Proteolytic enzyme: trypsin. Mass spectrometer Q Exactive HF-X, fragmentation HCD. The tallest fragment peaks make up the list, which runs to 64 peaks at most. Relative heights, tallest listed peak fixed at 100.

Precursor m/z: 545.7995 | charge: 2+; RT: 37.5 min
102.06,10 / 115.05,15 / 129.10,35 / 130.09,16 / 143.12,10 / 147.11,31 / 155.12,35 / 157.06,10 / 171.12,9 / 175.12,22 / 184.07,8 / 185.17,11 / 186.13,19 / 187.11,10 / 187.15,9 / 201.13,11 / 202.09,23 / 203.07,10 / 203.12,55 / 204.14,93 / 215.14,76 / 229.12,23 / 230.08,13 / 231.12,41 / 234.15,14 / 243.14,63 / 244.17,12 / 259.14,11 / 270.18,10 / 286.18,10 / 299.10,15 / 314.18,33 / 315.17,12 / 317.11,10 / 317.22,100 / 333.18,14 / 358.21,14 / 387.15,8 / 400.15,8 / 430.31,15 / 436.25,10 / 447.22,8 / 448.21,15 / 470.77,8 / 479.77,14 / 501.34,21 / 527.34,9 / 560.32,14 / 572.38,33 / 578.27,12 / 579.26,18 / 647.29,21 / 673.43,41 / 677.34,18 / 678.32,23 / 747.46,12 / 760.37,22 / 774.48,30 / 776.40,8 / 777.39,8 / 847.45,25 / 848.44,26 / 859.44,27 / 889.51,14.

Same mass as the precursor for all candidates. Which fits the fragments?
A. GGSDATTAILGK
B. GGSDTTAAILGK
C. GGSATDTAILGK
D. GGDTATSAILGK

B, GGSDTTAAILGK. Count of matched b and y ions: 10 for A, 12 for B, 8 for C and 7 for D.

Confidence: good, 85%
Not ruled out: GGSDTTAALLGK (speculative, 15%)
Peak annotations (first sequence):
* 115.05 = b2
* 129.10 = y1-18
* 130.09 = y1-17
* 147.11 = y1
* 184.07 = b3-18
* 186.13 = y2-18
* 187.11 = y2-17
* 202.09 = b3
* 204.14 = y2
* 299.10 = b4-18
* 317.11 = b4
* 317.22 = y3
* 400.15 = b5-18
* 430.31 = y4
* 436.25 = y9-18^2
* 479.77 = y10-18^2
* 501.34 = y5
* 572.38 = y6
* 673.43 = y7
* 774.48 = y8
* 889.51 = y9